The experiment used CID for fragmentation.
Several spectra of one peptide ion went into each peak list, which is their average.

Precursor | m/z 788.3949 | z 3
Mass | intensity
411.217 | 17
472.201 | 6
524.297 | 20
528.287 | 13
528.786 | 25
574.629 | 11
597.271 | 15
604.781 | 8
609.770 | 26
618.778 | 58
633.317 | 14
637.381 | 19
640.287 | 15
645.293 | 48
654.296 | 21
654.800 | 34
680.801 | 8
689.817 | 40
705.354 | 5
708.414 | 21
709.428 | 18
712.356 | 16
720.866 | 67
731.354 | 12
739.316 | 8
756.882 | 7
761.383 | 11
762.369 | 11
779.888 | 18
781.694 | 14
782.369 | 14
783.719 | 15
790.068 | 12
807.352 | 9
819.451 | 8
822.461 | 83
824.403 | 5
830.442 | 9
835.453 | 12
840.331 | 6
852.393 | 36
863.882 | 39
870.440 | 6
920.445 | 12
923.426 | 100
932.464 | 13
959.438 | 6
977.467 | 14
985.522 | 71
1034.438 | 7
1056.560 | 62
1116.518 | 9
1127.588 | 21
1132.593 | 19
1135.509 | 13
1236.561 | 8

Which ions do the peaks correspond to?
411.22 = y3, 524.30 = y4, 637.38 = y5, 708.41 = y6, 822.46 = y7, 985.52 = y8, 1056.56 = y9, 528.79 = y9^2+, 1127.59 = y10, 720.87 = y13^2+, 739.32 = b7, 852.39 = b8, 923.43 = b9, 1135.51 = b11, 1236.56 = b12, 618.78 = b12^2+, 654.30 = b13^2+, 689.82 = b14^2+, 863.88 = b17^2+, 920.45 = b18^2+, 712.36 = y13-NH3^2+, 609.77 = b12-H2O^2+, 645.29 = b13-H2O^2+, 680.80 = b14-H2O^2+, 824.40 = a8, 782.37 = precursor-H2O^3+, 654.80 = b13^2+ 13C, 709.43 = y6 13C

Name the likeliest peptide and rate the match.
{"AMVQDHGIAPDTAAYNALLTYK": "firm"}